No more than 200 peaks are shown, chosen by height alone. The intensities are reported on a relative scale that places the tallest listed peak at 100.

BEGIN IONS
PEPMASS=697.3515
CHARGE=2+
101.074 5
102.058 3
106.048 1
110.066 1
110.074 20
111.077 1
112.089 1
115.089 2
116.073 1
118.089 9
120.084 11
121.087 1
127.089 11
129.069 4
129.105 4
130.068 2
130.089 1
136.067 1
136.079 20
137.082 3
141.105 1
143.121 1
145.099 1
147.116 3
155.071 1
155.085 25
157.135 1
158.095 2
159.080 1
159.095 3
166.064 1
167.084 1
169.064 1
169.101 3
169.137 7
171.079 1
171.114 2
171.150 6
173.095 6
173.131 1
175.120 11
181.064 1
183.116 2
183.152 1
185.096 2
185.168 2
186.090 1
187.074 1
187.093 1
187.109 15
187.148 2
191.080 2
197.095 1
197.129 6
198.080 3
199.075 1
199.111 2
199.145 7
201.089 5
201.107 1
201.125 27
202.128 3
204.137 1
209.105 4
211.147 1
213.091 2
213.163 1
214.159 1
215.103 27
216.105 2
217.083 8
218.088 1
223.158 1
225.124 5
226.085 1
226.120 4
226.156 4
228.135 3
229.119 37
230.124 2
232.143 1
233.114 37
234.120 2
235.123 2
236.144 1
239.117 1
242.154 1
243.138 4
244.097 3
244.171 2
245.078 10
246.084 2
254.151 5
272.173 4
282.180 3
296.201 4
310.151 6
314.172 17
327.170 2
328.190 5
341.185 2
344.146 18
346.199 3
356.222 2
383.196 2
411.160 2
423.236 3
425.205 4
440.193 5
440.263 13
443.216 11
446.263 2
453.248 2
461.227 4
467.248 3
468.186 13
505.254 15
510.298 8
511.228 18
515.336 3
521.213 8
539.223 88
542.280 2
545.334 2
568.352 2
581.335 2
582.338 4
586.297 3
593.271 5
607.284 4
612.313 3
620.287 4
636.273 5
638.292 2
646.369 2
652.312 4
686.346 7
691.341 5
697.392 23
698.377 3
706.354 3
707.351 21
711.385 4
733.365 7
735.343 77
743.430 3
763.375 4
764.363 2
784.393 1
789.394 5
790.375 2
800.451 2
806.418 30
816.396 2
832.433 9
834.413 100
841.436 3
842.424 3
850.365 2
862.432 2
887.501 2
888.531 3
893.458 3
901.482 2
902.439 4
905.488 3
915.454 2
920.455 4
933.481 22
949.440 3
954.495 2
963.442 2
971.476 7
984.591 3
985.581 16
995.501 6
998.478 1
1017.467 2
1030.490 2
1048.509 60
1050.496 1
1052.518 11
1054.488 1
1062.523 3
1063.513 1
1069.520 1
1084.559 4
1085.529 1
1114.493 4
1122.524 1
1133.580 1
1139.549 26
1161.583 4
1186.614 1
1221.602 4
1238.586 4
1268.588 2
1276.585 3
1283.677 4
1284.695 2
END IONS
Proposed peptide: GASDHAPVVVDLDV
Probability: 0.99
Molecular formula: C60H96N16O22
Precursor error: -0.0 ppm
Intensity explained: 53%
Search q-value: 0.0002
Protein's organism: Streptomyces rimosus
Observed mass: 1392.688 Da
Stretches of unproven order: G1-H5, D13-V14
Fragment matches:
ion	m/z
VV-CO internal	171.150
PV internal	197.129
VV internal	199.145
DL-CO internal	201.125
DL-CO internal iso1	202.128
HA internal	209.105
y2-H2O	215.103
y2-H2O iso1	216.105
DL internal	229.119
DL internal iso1	230.124
y2	233.114
y2 iso1	234.120
VVD internal	314.172
y3-H2O	328.190
DLD internal	344.146
y3	346.199
a5	440.193
y4-H2O	443.216
y4	461.227
b10^2	467.248
b5	468.186
PVVVD internal	510.298
a6	511.228
b6-H2O	521.213
b6	539.223
y5-H2O	542.280
b7	636.273
a8	707.351
b8	735.343
a9	806.418
b9-H2O	816.396
b9	834.413
a10	905.488
b10	933.481
b11-H2O	1030.490
b11	1048.509
b12	1161.583

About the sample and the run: The sample was obtained from Streptomyces rimosus subsp. rimosus. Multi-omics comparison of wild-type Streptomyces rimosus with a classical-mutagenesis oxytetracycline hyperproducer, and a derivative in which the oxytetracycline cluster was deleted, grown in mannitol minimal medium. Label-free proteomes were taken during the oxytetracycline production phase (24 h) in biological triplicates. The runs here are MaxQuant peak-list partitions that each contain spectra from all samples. Sample conditions: material: cells. Proteins were digested with trypsin. Instrument for these spectra: Q Exactive HF. Note that fragments of known charge are reported as if singly charged.